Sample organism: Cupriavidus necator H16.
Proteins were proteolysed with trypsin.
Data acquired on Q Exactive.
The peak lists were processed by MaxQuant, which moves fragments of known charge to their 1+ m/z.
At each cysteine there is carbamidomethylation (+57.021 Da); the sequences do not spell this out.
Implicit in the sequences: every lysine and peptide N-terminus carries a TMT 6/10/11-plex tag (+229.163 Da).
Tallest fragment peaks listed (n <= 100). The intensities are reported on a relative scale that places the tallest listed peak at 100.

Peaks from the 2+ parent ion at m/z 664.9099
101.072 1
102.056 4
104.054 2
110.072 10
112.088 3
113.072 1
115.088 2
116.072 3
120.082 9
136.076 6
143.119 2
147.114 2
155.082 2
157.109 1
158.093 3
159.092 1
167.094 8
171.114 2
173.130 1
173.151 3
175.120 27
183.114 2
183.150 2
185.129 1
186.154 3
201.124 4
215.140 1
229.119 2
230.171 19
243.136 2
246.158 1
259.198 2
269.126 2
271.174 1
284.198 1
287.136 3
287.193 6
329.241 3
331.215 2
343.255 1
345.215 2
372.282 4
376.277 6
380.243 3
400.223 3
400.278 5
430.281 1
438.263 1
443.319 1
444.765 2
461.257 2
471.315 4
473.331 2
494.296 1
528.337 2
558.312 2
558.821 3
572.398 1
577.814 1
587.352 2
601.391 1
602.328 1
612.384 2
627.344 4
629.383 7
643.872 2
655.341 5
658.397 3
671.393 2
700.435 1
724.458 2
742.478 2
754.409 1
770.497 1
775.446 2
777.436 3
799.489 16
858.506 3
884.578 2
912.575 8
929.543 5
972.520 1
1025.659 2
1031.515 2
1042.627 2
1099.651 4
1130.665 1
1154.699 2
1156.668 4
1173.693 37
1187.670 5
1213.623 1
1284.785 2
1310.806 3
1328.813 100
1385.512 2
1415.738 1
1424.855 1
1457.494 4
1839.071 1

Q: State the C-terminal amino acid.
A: Arginine (R).

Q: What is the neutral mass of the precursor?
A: 1327.805 Da = 2 × (m/z − 1.00728).

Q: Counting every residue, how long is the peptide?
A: A total of 11 residues.

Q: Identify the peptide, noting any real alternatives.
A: GLAGTLGLLER
Confidence in the match: 0.99

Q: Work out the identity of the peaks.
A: {"1328.813": "precursor", "175.120": "y1", "230.171": "cleaved tag", "799.489": "b7", "912.575": "b8", "629.383": "b5", "287.193": "b1", "400.278": "b2", "929.543": "y9", "471.315": "b3", "372.282": "a2", "102.056": "immonium E", "158.093": "y1-NH3", "112.088": "immonium R-NH3", "400.223": "y3-NH3", "858.506": "y8", "287.136": "y2-NH3", "1154.699": "b10", "1042.627": "y10", "1025.659": "b9", "884.578": "a8", "724.458": "b6-H2O", "587.352": "y5", "528.337": "b4", "259.198": "a1", "601.391": "a5", "700.435": "y6", "284.198": "int. LGL", "443.319": "a3", "157.109": "y1-H2O"}